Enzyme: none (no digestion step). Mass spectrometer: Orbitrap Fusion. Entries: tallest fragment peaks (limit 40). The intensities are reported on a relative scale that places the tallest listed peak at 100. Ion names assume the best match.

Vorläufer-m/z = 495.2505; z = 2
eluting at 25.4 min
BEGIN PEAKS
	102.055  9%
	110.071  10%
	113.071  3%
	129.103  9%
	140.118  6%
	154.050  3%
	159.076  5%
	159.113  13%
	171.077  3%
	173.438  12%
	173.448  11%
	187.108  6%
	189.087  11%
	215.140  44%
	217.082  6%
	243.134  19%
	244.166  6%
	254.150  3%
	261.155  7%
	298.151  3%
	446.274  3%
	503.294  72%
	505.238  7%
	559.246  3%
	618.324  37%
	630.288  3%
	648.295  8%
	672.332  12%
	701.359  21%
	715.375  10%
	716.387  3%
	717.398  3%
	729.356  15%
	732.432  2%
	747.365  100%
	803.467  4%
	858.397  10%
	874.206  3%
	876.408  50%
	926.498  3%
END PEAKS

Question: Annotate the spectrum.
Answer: 446.274 y4+, 503.294 y5+, 618.324 y6+, 747.365 y7+, 876.408 y8+, 243.134 b2+, 729.356 y7-H2O+, 858.397 y8-H2O+, 215.140 a2+, 159.076 GT internal, 102.055 imm(E)

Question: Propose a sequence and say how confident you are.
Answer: LEEDGTRAV
Posterior probability: 99%
Other contenders: nothing close

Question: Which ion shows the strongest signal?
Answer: m/z 747.365 is labelled y7+, which refers to the last 7 residues (EDGTRAV), charge 1+.

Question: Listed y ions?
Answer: y4, y5, y6, y7 and y8.